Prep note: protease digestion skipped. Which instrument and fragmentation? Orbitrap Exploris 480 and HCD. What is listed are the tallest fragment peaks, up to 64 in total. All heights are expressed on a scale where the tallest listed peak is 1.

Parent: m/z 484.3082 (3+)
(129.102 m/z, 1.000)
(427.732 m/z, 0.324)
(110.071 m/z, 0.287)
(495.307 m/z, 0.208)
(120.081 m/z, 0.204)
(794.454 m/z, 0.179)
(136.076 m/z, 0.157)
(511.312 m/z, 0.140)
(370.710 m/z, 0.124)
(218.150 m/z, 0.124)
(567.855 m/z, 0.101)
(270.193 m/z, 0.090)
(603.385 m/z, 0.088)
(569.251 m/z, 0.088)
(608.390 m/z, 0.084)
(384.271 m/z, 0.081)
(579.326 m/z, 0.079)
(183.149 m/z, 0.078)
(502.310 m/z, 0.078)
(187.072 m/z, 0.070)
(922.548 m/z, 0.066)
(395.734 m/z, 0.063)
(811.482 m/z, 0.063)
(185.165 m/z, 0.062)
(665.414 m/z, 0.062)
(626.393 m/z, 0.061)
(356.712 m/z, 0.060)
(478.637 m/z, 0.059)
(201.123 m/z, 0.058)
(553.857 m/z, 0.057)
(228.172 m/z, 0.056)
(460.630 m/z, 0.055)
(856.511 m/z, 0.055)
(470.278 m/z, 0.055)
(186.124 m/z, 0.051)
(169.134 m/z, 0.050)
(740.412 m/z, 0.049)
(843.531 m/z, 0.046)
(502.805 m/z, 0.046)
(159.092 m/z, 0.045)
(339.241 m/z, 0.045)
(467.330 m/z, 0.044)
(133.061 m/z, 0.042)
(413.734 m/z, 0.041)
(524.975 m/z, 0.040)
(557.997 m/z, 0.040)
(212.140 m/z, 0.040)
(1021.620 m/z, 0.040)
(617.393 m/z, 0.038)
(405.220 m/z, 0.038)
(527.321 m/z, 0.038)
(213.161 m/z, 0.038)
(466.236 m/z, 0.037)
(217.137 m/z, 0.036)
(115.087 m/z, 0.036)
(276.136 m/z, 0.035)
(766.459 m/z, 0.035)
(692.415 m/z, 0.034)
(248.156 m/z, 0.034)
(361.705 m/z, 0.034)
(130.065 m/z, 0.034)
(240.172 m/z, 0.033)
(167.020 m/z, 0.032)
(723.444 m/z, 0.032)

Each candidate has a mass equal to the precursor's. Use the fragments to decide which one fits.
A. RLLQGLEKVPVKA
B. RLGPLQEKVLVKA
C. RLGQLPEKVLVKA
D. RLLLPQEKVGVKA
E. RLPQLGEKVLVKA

Choice E, RLPQLGEKVLVKA.

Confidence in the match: 99%
Peak assignments: 201.12: y2-NH3, 218.15: y2, 248.16: b4^2, 270.19: b2, 478.64: prec-NH3^3, 495.31: b4, 502.31: b9-H2O^2, 502.81: b9-NH3^2, 511.31: b9^2, 567.86: b10^2, 608.39: b5, 617.39: b11^2, 665.41: b6, 766.46: a7, 794.45: b7, 843.53: y8, 922.55: b8, 1021.62: b9